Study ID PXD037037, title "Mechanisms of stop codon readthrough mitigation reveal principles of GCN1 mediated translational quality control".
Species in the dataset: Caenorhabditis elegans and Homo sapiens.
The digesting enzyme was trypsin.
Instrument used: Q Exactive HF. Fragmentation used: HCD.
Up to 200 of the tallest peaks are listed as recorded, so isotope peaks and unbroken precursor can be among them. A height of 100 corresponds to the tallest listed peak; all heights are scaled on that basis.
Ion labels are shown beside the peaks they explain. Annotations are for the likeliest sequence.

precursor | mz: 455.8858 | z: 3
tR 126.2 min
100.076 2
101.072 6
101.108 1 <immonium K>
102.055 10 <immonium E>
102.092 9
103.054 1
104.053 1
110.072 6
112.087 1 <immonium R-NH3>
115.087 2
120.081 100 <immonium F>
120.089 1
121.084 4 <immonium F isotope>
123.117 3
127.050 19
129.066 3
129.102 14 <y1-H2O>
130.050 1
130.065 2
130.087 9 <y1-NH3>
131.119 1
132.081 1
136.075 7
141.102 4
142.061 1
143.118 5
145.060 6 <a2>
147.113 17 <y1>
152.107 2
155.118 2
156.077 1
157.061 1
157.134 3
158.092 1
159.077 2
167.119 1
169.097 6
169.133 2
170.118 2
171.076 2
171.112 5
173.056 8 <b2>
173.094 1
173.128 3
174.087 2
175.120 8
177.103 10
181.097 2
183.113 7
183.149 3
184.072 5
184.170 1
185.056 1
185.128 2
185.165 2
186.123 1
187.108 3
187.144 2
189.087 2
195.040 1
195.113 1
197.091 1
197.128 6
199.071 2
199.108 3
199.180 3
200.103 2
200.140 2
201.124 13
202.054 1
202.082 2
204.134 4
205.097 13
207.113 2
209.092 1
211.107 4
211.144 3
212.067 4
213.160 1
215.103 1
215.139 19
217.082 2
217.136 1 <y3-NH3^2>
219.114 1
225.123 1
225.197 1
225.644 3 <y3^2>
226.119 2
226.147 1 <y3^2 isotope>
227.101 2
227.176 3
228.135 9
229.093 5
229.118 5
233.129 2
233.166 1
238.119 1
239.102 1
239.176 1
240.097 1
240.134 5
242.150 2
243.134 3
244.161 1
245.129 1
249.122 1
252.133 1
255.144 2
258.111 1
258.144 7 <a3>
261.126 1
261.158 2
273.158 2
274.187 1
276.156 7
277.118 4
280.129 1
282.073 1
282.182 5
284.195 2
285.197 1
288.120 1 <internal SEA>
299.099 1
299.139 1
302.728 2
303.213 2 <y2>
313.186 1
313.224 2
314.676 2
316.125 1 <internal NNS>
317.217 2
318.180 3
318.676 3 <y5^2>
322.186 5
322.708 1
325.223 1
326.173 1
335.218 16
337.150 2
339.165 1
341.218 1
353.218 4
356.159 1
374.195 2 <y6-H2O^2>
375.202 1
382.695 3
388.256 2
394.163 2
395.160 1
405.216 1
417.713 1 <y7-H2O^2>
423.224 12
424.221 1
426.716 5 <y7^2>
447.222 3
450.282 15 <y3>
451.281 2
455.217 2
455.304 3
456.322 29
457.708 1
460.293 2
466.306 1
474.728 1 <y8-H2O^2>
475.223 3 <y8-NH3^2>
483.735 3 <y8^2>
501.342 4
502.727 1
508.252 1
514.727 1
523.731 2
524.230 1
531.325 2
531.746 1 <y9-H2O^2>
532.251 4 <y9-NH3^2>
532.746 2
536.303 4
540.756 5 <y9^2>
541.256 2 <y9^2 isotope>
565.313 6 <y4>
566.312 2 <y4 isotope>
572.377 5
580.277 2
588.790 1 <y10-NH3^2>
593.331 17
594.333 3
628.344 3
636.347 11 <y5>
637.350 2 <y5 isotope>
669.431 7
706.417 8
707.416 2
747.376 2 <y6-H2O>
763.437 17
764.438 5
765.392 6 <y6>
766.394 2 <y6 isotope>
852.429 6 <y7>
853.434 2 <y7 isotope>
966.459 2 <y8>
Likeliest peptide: GDLNNSEADFRK
How sure: near certain, 99%
Runners-up: none
Modified residues: none
Theoretical neutral mass: 1364.6321 Da
Mass error: +2.6 ppm
Backbone bonds with an ion: 10 of 11
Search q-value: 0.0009
Species: Caenorhabditis elegans
Measured neutral mass: 1364.636 Da
Termini: one end was not made by the enzyme
Order not fixed by the main ion series: G1-D2